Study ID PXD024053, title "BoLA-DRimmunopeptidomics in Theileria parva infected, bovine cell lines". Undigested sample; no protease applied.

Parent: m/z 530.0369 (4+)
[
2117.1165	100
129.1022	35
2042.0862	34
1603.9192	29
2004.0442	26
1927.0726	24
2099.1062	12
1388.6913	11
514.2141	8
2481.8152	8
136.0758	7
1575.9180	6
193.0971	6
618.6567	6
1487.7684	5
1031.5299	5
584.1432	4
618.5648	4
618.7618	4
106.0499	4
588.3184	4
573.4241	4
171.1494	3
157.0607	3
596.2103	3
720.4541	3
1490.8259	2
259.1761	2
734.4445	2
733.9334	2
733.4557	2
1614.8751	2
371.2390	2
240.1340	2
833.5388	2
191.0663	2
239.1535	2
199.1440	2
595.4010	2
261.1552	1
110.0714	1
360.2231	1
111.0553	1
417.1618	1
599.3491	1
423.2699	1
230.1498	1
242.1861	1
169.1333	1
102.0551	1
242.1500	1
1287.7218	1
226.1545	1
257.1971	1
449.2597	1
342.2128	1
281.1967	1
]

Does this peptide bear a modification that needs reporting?
No, nothing to report.

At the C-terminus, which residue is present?
Glycine, G.

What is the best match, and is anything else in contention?
1. IQRPPKIQVYSRHPPEDG: high

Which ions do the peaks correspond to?
102.0551 = Imm-E, 110.0714 = Imm-H, 136.0758 = Imm-Y, 191.0663 = y2, 239.1535 = b4-18^2, 242.1500 = b2, 417.1618 = y4, 514.2141 = y5, 720.4541 = b6, 733.9334 = b12^2, 833.5388 = b7, 1575.9180 = a13, 1603.9192 = b13, 1927.0726 = b16, 2004.0442 = y17, 2042.0862 = b17, 2117.1165 = precursor

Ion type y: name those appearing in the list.
y2, y4, y5 and y17.